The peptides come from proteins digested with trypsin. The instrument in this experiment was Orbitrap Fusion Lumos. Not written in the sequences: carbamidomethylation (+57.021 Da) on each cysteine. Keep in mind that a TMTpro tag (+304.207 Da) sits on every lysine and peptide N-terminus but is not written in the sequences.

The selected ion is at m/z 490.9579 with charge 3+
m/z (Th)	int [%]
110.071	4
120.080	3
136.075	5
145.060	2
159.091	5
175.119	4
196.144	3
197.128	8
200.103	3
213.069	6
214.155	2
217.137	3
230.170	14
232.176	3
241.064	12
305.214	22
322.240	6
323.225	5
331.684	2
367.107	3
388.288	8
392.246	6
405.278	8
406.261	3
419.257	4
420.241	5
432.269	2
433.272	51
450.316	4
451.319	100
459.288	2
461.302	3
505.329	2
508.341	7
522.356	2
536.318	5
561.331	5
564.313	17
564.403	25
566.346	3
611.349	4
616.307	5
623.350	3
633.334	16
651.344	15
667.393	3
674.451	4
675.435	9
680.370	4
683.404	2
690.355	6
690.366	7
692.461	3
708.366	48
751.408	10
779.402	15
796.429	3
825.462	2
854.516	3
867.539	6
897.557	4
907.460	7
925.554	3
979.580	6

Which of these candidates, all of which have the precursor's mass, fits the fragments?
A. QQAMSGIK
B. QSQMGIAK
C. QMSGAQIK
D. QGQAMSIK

Pick C, QMSGAQIK. The counts of b and y ions that match are 5 for A, 5 for B, 9 for C and 4 for D.

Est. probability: 99%
Matched peaks:
145.060	internal SG
200.103	internal AQ
305.214	intact tag
405.278	a1
433.272	b1
451.319	y1
536.318	a2
564.313	b2
564.403	y2
623.350	a3
633.334	b3-H2O
651.344	b3
674.451	y3-H2O
675.435	y3-NH3
680.370	a4
690.355	b4-H2O
692.461	y3
708.366	b4
751.408	a5
779.402	b5
907.460	b6